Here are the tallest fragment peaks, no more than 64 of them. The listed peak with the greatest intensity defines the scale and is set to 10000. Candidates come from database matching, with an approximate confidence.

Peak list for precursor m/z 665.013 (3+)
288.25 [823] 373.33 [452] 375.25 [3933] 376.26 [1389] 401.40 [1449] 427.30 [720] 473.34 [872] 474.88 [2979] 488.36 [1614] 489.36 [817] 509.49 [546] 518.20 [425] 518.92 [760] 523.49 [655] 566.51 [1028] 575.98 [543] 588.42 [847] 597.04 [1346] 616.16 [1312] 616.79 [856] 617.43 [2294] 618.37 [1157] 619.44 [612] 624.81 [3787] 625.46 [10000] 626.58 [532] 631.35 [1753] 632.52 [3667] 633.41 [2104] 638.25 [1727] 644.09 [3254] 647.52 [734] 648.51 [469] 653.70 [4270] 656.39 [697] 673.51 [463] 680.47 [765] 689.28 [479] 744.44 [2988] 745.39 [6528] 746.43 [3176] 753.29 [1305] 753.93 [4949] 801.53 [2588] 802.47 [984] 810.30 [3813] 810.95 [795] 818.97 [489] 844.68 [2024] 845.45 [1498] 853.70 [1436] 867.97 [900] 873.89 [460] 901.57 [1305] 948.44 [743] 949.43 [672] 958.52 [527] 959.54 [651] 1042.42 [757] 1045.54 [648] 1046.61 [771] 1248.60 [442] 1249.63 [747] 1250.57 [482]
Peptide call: [+229.1629]-GSQELGM[+15.9949]SNVQELSLR - firm
Modifications: a TMT 6/10/11-plex tag on the N-terminus and oxidation on M7; Formula: C79[13C]4H142N23[15N]O30S; Protein match: Brefeldin A-inhibited guanine nucleotide-exchange protein 1 (ARFGEF1, Q9Y6D6); Protein's organism: Homo sapiens; Observed mass: 1992.017 Da; Order not shown by the fragments: G1-E4, N9-V10, L15-R16
Annotated peaks:
mz,ion
625.46,y11++
745.39,y6+
375.25,y3+
810.30,y14++ or b13++
624.81,b10++
744.44,b5+
474.88,b7++
801.53,b6+ or y14-H2O++
617.43,y5+
844.68,b14-H2O++ or y7+
631.35,b4+
488.36,y4+
401.40,b6++
853.70,b14++
376.26,y3+ iso1
597.04,y10++
753.29,b12++
618.37,y5+ iso1
566.51,b9-H2O++
288.25,y2+
1249.63,y11+
948.44,b7+
523.49,y9++
1045.54,y9+
958.52,y8+
1250.57,y11+ iso1
1248.60,b10+
518.20,b8++

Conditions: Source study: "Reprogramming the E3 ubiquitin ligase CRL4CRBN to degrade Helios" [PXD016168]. The sample was obtained from Homo sapiens. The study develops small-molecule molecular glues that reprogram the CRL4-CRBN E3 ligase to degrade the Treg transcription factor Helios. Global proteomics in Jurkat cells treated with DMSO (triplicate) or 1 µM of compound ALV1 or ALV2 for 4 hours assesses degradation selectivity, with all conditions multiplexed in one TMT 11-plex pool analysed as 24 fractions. The sample: run type: fraction series; strain: Jurkat; material: cells; health: T-cell acute lymphoblastic leukemia cell line; time: 4 hours; tmt channels: vehicle (DMSO) x3, ALV1 1 µM, ALV2 1 µM; fraction: 2. The peptides result from digestion with trypsin. Spectra from Orbitrap Fusion Lumos, fragmentation method CID. Fragments were measured at unit resolution, so match them within 0.5 m/z.